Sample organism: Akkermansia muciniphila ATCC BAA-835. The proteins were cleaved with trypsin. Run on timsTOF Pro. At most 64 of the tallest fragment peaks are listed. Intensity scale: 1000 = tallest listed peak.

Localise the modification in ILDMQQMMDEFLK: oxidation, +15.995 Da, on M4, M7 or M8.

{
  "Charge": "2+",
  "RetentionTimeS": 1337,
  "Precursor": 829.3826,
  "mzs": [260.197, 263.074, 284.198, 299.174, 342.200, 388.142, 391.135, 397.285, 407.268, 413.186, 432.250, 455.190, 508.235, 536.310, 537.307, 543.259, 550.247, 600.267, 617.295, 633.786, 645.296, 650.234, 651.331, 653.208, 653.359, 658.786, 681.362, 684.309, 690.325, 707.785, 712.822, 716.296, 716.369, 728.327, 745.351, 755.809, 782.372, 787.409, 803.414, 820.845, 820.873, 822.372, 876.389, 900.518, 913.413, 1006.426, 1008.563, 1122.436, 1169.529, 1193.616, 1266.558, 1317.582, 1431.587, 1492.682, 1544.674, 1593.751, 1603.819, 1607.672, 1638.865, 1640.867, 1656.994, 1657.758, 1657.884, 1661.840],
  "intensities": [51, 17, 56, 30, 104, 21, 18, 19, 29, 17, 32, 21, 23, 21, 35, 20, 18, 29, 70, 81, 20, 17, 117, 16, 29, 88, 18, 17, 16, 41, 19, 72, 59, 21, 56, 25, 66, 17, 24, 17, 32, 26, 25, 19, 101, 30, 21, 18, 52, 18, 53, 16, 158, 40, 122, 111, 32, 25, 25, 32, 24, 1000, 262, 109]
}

Judged by b5 at 617.295, b6 at 745.351 and y7 at 913.413, the fit is to M4 and not to M7. M4 fits b5 at 617.295, y6 at 782.372 and y7 at 913.413; the alternative, M8, fails to. The modification is located at M4, i.e. ILDM[+15.9949]QQMMDEFLK.

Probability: 0.99
Assigned peaks:
260.197	y2
407.268	y3
536.310	y4
651.331	y5
782.372	y6
913.413	y7
1169.529	y9
658.786	y10(2+)
1431.587	y11
716.296	y11(2+)
1544.674	y12
342.200	b3
617.295	b5
745.351	b6
876.389	b7
707.785	y11-NH3(2+)
600.267	b5-NH3
728.327	b6-NH3
820.873	precursor-NH3(2+)
1657.758	precursor